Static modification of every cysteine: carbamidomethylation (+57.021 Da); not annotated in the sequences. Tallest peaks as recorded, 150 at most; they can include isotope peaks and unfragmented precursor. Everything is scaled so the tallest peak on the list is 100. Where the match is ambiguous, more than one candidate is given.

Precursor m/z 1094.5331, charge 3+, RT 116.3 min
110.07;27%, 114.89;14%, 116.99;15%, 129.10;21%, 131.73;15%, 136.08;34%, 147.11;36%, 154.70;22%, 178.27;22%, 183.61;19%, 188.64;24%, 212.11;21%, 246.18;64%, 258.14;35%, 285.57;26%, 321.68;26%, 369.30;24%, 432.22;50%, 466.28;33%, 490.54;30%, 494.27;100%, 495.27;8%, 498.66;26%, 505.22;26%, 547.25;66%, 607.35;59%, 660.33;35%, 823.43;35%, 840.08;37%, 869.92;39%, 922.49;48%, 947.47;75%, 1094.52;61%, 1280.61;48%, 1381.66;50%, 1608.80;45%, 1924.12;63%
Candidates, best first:
- SGLVHISEVADNYVENVEEHLSVGDEVDVK (90%)
Modified residues: none
Calculated monoisotopic mass: 3280.5735 Da
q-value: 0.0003
Residues the ladder does not order: S1-L3, V4-H5, S7-E8, A10-L21, S22-D28
Matched peaks: 494.27 b5, 947.47 y9, 246.18 y2, 1094.52 p+++, 607.35 b6, 922.49 b9, 1280.61 b24-H2O++, 147.11 y1, 823.43 b8, 258.14 b3, 136.08 imm(Y), 466.28 a5, 110.07 imm(H), 129.10 y1-H2O, 495.27 b5 M+1

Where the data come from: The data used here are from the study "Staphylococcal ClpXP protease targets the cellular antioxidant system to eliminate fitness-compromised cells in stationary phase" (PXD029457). The sample originates from Staphylococcus aureus. Proteins were cut into peptides with trypsin. For these measurements the instrument was Orbitrap Fusion Lumos.